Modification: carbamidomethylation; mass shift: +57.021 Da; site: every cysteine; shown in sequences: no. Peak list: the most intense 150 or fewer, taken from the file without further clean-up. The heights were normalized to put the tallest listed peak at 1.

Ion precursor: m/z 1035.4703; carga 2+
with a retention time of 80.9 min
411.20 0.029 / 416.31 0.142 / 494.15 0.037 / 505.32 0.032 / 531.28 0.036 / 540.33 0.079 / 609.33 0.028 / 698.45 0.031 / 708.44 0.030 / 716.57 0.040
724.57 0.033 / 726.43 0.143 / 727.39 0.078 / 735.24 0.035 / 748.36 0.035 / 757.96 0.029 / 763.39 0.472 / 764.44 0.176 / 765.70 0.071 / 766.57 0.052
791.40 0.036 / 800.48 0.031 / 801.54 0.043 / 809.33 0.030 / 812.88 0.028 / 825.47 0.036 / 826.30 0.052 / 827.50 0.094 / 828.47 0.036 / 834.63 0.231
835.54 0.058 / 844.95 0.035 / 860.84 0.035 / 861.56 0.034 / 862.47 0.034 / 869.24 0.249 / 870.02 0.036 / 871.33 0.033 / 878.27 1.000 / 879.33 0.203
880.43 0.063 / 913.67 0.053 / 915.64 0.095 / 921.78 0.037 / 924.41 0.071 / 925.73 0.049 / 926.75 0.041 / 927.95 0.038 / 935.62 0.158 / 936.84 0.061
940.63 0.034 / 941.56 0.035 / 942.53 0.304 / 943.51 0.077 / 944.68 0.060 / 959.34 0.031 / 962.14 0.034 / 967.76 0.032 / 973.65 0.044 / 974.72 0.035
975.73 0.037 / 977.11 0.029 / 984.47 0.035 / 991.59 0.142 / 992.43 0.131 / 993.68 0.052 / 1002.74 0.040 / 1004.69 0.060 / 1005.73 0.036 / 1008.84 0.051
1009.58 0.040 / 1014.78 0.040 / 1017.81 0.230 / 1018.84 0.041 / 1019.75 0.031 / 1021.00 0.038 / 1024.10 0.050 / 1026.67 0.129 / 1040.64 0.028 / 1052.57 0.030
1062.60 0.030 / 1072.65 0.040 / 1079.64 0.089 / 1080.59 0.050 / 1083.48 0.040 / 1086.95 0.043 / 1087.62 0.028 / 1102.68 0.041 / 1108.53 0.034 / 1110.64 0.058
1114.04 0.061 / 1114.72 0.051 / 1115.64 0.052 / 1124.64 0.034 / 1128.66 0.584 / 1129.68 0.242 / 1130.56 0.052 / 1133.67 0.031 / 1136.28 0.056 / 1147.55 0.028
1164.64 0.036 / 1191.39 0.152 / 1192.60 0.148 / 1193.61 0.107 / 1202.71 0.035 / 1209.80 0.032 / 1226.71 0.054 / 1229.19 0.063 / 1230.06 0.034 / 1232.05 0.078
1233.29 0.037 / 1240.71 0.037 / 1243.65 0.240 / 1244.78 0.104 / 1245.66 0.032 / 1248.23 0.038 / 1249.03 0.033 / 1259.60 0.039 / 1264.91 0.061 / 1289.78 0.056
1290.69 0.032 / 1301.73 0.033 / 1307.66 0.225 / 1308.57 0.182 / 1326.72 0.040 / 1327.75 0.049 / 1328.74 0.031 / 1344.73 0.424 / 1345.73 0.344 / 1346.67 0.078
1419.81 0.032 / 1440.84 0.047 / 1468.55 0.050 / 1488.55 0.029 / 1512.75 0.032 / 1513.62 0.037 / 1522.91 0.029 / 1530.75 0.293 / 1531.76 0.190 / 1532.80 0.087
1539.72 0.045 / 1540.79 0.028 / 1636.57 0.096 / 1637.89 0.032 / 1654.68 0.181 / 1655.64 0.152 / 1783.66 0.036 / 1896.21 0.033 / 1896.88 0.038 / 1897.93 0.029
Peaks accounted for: y3 +QLR at 416.31; y4 +D at 531.28; y6 +TM at 763.39; y8 +ID at 991.59; y9 +H at 1128.66; y10 +D at 1243.65; y11 +T at 1344.73; y12 +W at 1530.75; y13^2 +H at 834.63; y14^2 +S at 878.27; y15^2 +D at 935.62; b5 at 540.33; b6 +W at 726.43; b7 +T at 827.50; b8 +D at 942.53; b9 +H at 1079.64; b11 +ID at 1307.66; b13 +TM at 1539.72; b14 +D at 1654.68; y9-H2O at 1110.64; y11-H2O at 1326.72; y12-H2O at 1512.75; b6-H2O at 708.44; b8-H2O at 924.41; a6 at 698.45; a10 at 1164.64; p-H2O^2 at 1026.67; b6 isotope at 727.39; y6 isotope at 764.44; b7 isotope at 828.47; b8 isotope at 943.51; b9 isotope at 1080.59; y9 isotope at 1129.68; y10 isotope at 1244.78; b11 isotope at 1308.57; y11 isotope at 1345.73; y12 isotope at 1531.76; b13 isotope at 1540.79; b14 isotope at 1655.64
Proposed peptide: SIDSHWTDHIDTMDQLR (99%)
Mods: none
Chemical formula: C87H132N26O31S
Precursor error: -0.6 ppm
Matched intensity: 55%
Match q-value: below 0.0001
Species: Staphylococcus aureus
Measured neutral mass: 2068.926 Da
Order not fixed by the main ion series: S1-I2, I10-D11, T12-M13, Q15-R17

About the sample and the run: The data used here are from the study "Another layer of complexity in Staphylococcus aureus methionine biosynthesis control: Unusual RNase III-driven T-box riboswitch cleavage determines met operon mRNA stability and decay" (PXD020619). Species sampled: Staphylococcus aureus subsp. aureus str. Newman. The sample: strain: Newman; material: cells; medium: chemically defined medium without methionine; treatment: methionine addition after methionine deprivation; dose: 10 mM methionine; time: 240 min after methionine addition; method: Orbitrap Elite, label-free. Digest: trypsin. The peptide ions were fragmented by CID. Expect fragment mass errors of up to 0.5 m/z.